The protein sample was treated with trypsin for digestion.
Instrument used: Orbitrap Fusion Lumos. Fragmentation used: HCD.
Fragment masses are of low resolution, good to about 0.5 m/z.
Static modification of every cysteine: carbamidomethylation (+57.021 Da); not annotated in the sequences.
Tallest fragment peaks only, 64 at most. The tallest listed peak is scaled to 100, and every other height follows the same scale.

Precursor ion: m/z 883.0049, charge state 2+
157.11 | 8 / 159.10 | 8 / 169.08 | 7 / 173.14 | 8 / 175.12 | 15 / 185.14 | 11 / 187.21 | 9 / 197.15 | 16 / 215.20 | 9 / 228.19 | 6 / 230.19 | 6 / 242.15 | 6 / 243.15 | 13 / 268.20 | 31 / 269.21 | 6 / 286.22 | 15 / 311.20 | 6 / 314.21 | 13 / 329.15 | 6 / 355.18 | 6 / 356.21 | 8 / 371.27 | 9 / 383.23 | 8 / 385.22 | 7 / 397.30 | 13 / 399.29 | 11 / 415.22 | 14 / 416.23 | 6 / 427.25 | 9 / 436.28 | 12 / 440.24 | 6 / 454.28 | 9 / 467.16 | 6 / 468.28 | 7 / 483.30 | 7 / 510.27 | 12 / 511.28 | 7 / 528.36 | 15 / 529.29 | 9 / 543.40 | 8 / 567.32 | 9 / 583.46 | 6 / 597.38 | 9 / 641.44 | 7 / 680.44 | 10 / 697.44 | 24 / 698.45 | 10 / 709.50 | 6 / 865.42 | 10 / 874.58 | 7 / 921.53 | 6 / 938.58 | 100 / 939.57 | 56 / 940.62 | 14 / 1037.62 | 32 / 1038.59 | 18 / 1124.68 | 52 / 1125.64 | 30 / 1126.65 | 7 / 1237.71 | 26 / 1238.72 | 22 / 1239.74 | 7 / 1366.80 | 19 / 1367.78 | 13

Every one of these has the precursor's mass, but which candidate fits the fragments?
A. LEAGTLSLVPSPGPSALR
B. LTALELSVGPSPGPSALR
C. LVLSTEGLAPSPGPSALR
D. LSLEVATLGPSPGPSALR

B, i.e. LTALELSVGPSPGPSALR. Match counts for b and y ions: 6 for A, 13 for B, 3 for C and 5 for D.

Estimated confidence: confident
Ion assignments: y1 175.12, y5 543.40, y7 697.44, y10 938.58, y11 1037.62, y12 1124.68, y13 1237.71, y14 1366.80, b2 215.20, b3 286.22, b4 399.29, b5 528.36, b6 641.44, y1-H2O 157.11, y6-NH3 583.46, y7-NH3 680.44, y10-NH3 921.53, b2-H2O 197.15, b3-H2O 268.20, b5-H2O 510.27, a2 187.21, a4 371.27, y7 isotope 698.45, y10 isotope 939.57, y11 isotope 1038.59, y12 isotope 1125.64, y13 isotope 1238.72, y14 isotope 1367.78